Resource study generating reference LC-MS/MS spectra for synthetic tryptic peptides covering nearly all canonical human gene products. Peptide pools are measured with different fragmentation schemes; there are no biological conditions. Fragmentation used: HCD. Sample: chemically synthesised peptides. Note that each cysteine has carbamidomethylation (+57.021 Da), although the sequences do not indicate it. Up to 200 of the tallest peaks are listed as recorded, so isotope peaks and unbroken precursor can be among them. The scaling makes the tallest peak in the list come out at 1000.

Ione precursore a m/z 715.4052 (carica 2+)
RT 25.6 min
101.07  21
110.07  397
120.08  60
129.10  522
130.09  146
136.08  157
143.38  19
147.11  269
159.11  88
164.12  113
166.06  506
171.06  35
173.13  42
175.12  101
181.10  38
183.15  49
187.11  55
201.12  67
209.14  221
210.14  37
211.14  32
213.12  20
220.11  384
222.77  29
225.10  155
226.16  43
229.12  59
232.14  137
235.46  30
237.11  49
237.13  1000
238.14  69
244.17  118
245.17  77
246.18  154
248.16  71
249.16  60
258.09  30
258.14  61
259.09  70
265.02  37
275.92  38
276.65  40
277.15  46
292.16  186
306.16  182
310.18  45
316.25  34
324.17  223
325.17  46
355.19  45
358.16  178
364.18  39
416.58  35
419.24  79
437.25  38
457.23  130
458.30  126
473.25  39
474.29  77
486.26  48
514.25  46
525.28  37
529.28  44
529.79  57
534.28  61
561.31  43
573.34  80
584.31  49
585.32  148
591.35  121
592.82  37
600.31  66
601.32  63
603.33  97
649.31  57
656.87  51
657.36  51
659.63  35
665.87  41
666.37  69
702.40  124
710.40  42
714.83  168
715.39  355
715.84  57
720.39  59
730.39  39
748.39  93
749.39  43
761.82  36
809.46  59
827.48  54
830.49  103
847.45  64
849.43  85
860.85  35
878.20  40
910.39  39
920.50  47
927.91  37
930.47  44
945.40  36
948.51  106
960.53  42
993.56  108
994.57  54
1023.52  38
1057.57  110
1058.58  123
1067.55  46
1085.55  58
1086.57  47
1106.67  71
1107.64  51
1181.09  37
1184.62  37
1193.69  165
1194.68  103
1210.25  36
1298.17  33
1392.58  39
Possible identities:
  VHSIYKVEEVVK [confident]
Chemical formula: C66H108N16O19
Monoisotopic mass: 1428.7977 Da
Backbone bonds with an ion: 11 of 11
Residues the ladder does not order: none
Marked peaks: 147.11 y1, 246.18 y2, 474.29 y4, 603.33 y5, 702.40 y6, 830.49 y7, 993.56 y8, 1106.67 y9, 1193.69 y10, 665.87 y11++, 237.13 b2, 324.17 b3, 437.25 b4, 600.31 b5, 827.48 b7, 1085.55 b9, 1184.62 b10, 592.82 b10++, 129.10 y1-H2O, 130.09 y1-NH3, 585.32 y5-H2O, 656.87 y11-H2O++, 657.36 y11-NH3++, 306.16 b3-H2O, 419.24 b4-H2O, 710.40 b6-H2O, 809.46 b7-H2O, 1067.55 b9-H2O, 534.28 b9-H2O++, 584.31 b10-NH3++, 209.14 a2, 1057.57 a9, 173.13 int(SI-CO), 201.12 int(SI), 225.10 int(HS), 229.12 int(VE), 249.16 int(IY-CO), 259.09 int(EE), 277.15 int(IY), 292.16 int(YK), 358.16 int(VEE), 364.18 int(SIY), 457.23 int(VEEV), 486.26 int(KVEE), 110.07 imm H, 136.08 imm Y, 210.14 a2 M+1, 238.14 b2 M+1, 325.17 b3 M+1, 994.57 y8 M+1, 1058.58 a9 M+1